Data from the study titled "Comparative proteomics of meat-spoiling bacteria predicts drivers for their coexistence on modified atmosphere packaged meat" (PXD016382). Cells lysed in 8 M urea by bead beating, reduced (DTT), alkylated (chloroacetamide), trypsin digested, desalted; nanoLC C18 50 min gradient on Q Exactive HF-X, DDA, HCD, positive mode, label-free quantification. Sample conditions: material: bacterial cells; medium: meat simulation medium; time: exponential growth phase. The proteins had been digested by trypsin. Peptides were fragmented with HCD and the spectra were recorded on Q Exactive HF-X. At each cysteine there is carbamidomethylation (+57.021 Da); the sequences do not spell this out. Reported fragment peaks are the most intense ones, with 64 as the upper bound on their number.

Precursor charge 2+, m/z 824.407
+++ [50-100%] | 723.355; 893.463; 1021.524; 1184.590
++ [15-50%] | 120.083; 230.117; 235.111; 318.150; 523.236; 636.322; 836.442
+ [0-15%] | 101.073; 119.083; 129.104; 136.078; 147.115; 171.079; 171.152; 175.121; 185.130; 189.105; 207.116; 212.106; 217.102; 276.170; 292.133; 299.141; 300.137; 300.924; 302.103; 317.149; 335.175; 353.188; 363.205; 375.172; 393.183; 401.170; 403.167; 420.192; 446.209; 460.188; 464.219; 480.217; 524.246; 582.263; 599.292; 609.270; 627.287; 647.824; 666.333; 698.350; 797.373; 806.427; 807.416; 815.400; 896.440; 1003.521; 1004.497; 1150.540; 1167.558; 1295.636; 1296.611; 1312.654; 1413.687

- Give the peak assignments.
  175.121 y1 +R | 276.170 y2 +T | 363.205 y3 +S | 523.236 y4 +C | 636.322 y5 +I | 723.355 y6 +S | 836.442 y7 +L | 893.463 y8 +G | 1021.524 y9 +Q | 1184.590 y10 +Y | 1312.654 y11 +Q | 1413.687 y12 +T | 235.111 b2 +FS | 464.219 b4 +TQ | 627.287 b5 +Y | 1003.521 y9-H2O | 1004.497 y9-NH3 | 1167.558 y10-NH3 | 647.824 y11-H2O^2 | 698.350 y12-H2O^2 | 217.102 b2-H2O | 318.150 b3-H2O | 446.209 b4-H2O | 609.270 b5-H2O | 207.116 a2 | 599.292 a5 | 815.400 p-H2O^2 | 212.106 int TQ-H2O | 230.117 int TQ | 292.133 int QY | 299.141 int STQ-H2O | 317.149 int STQ | 375.172 int TQY-H2O | 393.183 int TQY | 420.192 int QYQ | 480.217 int STQY | 101.073 imm Q | 120.083 imm F | 136.078 imm Y

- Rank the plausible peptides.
  FSTQYQGLSICSTR, probability 0.99

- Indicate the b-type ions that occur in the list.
  b2, b4 and b5.

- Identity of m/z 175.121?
  It is y1 at m/z 175.121: the last residue (R), charge 1+.

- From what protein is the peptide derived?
  CDP-glycerol glycerophosphotransferase family protein (MX635_10080, A0AAW8RE13, Carnobacterium divergens), residues 306 to 319; the same sequence is also encoded elsewhere (other genes: 1).